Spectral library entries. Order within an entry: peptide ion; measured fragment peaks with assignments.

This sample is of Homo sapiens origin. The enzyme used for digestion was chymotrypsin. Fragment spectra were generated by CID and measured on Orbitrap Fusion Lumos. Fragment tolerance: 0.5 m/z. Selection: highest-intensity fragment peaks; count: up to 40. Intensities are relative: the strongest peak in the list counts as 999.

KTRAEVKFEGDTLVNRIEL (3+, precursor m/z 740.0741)
• 471.9 → 97
• 545.5 → 126 b9^2
• 546.1 → 76
• 586.5 → 95 b5
• 616.0 → 161
• 631.4 → 169 b11^2
• 632.2 → 179
• 644.4 → 177 y5
• 645.5 → 75 y5 13C
• 653.8 → 235
• 681.8 → 101 b12^2
• 682.6 → 84
• 684.3 → 84
• 685.5 → 126 b6
• 687.6 → 71
• 690.9 → 166
• 696.8 → 999 b18^3
• 702.5 → 85
• 703.3 → 80
• 704.6 → 93
• 705.4 → 132
• 721.4 → 158
• 722.5 → 485
• 723.4 → 188
• 730.5 → 74
• 731.6 → 119
• 743.5 → 162 y6
• 744.5 → 92 y6 13C
• 788.7 → 132
• 813.6 → 104 b7
• 856.6 → 128 y7
• 857.5 → 75 y7 13C
• 923.2 → 96 b16^2
• 957.6 → 194 y8
• 958.6 → 119 y8 13C
• 979.8 → 165 b17^2
• 980.7 → 76
• 1044.4 → 71 b18^2
• 1129.7 → 138 y10
• 1130.7 → 83 y10 13C
Assignment confidence: firm

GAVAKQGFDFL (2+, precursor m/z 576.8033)
• 418.3 → 238
• 441.3 → 312
• 445.3 → 146
• 446.3 → 801
• 484.1 → 233
• 497.5 → 179
• 511.4 → 441 b10^2
• 512.6 → 332
• 513.4 → 155
• 520.6 → 150
• 522.1 → 221
• 531.3 → 157
• 539.6 → 481
• 541.4 → 201 y4
• 542.3 → 145
• 549.3 → 169
• 554.3 → 498
• 555.5 → 287
• 558.4 → 495
• 559.3 → 999
• 560.4 → 443
• 561.4 → 214
• 565.4 → 149
• 567.7 → 940 prec-H2O^2
• 568.7 → 433
• 584.6 → 147
• 606.4 → 185
• 612.4 → 174 b7
• 619.8 → 190
• 621.8 → 186
• 707.7 → 157
• 713.0 → 197
• 713.8 → 217
• 725.7 → 320
• 726.4 → 373 y6
• 738.3 → 245
• 782.6 → 235
• 840.1 → 245
• 875.6 → 262
• 971.6 → 158
Assignment confidence: good

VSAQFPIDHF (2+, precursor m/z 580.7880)
• 305.4 → 100
• 306.4 → 96
• 339.4 → 215
• 369.3 → 189 b4-NH3
• 387.4 → 118
• 397.3 → 170
• 415.4 → 240
• 422.4 → 154
• 423.4 → 163
• 434.4 → 97
• 435.4 → 94
• 440.4 → 156
• 450.4 → 100
• 452.4 → 504 y7^2
• 453.4 → 145
• 457.7 → 103
• 467.4 → 206
• 468.4 → 280
• 480.4 → 129
• 488.5 → 86
• 498.3 → 161
• 515.3 → 132 b5-H2O
• 531.5 → 90 y4 or y9^2
• 533.4 → 158 b5
• 534.4 → 93
• 535.4 → 136
• 536.3 → 126
• 545.4 → 107
• 552.4 → 153
• 553.5 → 215
• 562.4 → 400
• 563.4 → 999
• 564.4 → 353
• 571.2 → 124
• 628.4 → 451 y5
• 629.3 → 181 y5 13C
• 775.4 → 316 y6
• 776.4 → 151 y6 13C
• 913.6 → 118
• 974.5 → 109 y8
Assignment confidence: firm